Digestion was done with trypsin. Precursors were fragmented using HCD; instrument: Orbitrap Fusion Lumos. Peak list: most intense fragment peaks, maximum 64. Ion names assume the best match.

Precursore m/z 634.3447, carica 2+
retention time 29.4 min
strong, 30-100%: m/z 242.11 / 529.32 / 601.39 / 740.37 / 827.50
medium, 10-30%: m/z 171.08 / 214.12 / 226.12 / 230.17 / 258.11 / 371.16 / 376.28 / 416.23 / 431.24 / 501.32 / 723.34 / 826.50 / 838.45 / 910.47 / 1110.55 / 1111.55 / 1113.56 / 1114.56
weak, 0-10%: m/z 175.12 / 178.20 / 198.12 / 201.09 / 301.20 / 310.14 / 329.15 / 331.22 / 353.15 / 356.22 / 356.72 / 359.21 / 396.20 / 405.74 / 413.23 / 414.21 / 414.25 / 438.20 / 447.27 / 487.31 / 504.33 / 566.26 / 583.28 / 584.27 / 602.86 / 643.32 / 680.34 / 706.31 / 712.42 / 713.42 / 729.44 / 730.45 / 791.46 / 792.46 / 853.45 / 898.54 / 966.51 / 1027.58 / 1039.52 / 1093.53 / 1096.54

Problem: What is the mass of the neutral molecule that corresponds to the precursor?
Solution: 1266.675 Da, i.e. (m/z − 1.00728) × 2.

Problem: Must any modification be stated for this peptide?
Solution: Yes, record acetylation on the N-terminus and a TMT 6/10/11-plex tag on K10.

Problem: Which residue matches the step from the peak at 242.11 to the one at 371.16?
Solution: Observed difference: 129.05. Matching residue: glutamate (E). Residue mass: 129.04.

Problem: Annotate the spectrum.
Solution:
376.28  y1 +K[TMT6plex]
504.33  y2 +Q
601.39  y3 +P
729.44  y4 +Q
826.50  y5 +P
171.08  b2 +[Acetyl]-AG
242.11  b3 +A
371.16  b4 +E
487.31  y2-17
712.42  y4-17
353.15  b4-18
214.12  a3
258.11  int GAE
329.15  int GAEA
230.17  whole tag

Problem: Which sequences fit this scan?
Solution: [Acetyl]-AGAEAPQPQK[TMT6plex]
Est. probability: 99%

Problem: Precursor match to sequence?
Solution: The calculated m/z comes out at 634.3458, for an error of -1.8 ppm.

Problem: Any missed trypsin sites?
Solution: No site was missed.

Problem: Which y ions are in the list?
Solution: y1, y2, y3, y4 and y5.

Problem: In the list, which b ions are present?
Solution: b2, b3 and b4.